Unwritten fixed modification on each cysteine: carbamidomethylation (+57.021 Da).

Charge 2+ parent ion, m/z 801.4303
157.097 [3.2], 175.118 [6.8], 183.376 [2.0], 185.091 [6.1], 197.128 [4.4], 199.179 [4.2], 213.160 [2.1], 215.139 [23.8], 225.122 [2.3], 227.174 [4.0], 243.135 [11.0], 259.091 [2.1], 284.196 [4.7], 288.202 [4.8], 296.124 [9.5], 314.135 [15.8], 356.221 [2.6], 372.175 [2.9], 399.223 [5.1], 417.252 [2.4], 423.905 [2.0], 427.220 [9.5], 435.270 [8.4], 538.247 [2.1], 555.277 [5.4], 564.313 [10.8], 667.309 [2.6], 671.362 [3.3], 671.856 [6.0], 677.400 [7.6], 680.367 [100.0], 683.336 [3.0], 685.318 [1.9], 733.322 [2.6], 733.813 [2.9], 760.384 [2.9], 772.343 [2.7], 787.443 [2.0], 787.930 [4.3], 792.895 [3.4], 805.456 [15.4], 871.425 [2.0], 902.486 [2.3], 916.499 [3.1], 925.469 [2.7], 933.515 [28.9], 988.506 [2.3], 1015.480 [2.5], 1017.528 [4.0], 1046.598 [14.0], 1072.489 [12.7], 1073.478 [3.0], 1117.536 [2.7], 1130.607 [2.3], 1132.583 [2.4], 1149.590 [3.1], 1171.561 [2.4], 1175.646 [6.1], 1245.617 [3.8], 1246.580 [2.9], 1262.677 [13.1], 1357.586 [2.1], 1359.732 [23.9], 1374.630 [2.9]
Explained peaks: 157.097 = int PS-CO; 175.118 = y1; 185.091 = int PS; 215.139 = a2; 225.122 = b2-H2O; 243.135 = b2; 288.202 = y2; 296.124 = int PSE-H2O; 314.135 = int PSE; 399.223 = a4; 427.220 = b4; 435.270 = y3; 538.247 = b5-H2O; 555.277 = int PSEIQ; 564.313 = y4; 671.362 = y11-H2O 2+; 671.856 = y11-NH3 2+; 677.400 = y5; 680.367 = y11 2+; 683.336 = int PSEIQQ; 787.443 = y6-H2O; 805.456 = y6; 916.499 = y7-NH3; 925.469 = b8; 933.515 = y7; 1046.598 = y8; 1149.590 = b10-H2O; 1175.646 = y9; 1262.677 = y10; 1359.732 = y11
Suggested sequence: EIPSEIQQLEFLR
Confidence: almost certain
Elemental formula: C72H116N18O23
Mass error: -0.0 ppm
Bonds covered: 11 of 12
Stretches of unproven order: E1-I2

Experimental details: Sample details: run type: standard. Dissociation method: HCD. The peptides are synthetic standards.